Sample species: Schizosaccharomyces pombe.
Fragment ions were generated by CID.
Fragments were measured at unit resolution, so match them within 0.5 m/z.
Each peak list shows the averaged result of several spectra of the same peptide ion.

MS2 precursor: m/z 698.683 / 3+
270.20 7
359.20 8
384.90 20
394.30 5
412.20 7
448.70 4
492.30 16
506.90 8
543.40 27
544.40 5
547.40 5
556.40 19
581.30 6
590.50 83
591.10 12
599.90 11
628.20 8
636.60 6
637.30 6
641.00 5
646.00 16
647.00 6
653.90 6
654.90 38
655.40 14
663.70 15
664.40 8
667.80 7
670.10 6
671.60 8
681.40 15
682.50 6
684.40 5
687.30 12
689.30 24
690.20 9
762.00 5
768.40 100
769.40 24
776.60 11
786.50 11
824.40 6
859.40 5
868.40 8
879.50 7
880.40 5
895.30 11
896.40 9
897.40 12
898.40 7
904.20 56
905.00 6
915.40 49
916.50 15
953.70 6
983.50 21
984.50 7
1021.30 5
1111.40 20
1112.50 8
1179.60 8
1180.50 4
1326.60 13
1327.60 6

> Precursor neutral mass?
The value is 2093.027 Da, the product of (m/z − 1.00728) and 3.

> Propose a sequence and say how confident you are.
STVPTSNVEPVSQPQPSPDK (99%)

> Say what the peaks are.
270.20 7 b3-H2O
359.20 8 y3
384.90 20 y7^2
394.30 5 n/a
412.20 7 n/a
448.70 4 y8^2
492.30 16 y9^2
506.90 8 b10^2
543.40 27 y5
544.40 5 y5+i
547.40 5 b11-H2O^2
556.40 19 b11^2
581.30 6 y11-H2O^2
590.50 83 y11^2
591.10 12 n/a
599.90 11 b12^2
628.20 8 n/a
636.60 6 n/a
637.30 6 n/a
641.00 5 n/a
646.00 16 y12-H2O^2
647.00 6 n/a
653.90 6 n/a
654.90 38 y12^2
655.40 14 n/a
663.70 15 b13^2
664.40 8 n/a
667.80 7 n/a
670.10 6 n/a
671.60 8 n/a
681.40 15 n/a
682.50 6 n/a
684.40 5 n/a
687.30 12 b7
689.30 24 n/a
690.20 9 n/a
762.00 5 n/a
768.40 100 y7
769.40 24 y7+i
776.60 11 b15^2
786.50 11 b8
824.40 6 n/a
859.40 5 b17-H2O^2
868.40 8 b17^2
879.50 7 n/a
880.40 5 n/a
895.30 11 n/a
896.40 9 y8
897.40 12 b9-H2O
898.40 7 n/a
904.20 56 y17^2
905.00 6 n/a
915.40 49 b9
916.50 15 b9+i
953.70 6 y18^2
983.50 21 y9
984.50 7 y9+i
1021.30 5 n/a
1111.40 20 b11
1112.50 8 b11+i
1179.60 8 y11
1180.50 4 y11+i
1326.60 13 b13
1327.60 6 b13+i

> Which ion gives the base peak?
m/z 768.40 is due to y7, that is, the last 7 residues (PQPSPDK), charge 1+.